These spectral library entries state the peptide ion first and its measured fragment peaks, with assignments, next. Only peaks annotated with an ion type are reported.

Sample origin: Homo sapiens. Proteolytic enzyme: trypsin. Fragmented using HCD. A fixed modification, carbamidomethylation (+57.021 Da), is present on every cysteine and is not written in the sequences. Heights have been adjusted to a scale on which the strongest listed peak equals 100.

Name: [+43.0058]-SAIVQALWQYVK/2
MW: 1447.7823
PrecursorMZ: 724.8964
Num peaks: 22
129.102 34 y1-H2O
130.086 19 y1-NH3
136.075 30 imm(Y)
147.112 25 y1
159.092 17 imm(W)
184.071 53 b2-H2O
202.081 53 b2
228.133 20 internal VQ
246.180 9 y2
287.171 54 a3
299.170 17 internal VQA
315.167 100 b3
409.244 36 y3
414.233 47 b4
478.207 9 internal WQY
520.279 20 y4-NH3
613.331 33 b6
836.455 28 y6
907.495 45 y7
1018.533 29 y8-NH3
1035.550 48 y8
1134.623 45 y9
Confidence: 99%

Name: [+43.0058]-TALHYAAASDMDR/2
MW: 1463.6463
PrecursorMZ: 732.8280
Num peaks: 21
175.119 50 y1
198.088 33 b2-H2O
216.098 8 b2
223.156 5 internal LH-CO
251.150 8 internal LH
273.135 14 internal HY-CO
301.130 16 internal HY
322.187 6 internal ALH
329.182 8 b3
421.187 30 y3
438.245 9 a4
466.241 26 b4
568.743 26 y10^2
623.246 9 y5
629.303 6 b5
694.283 14 y6
700.338 5 b6
765.320 28 y7
836.357 78 y8
999.421 100 y9
1136.480 37 y10
Confidence: 99%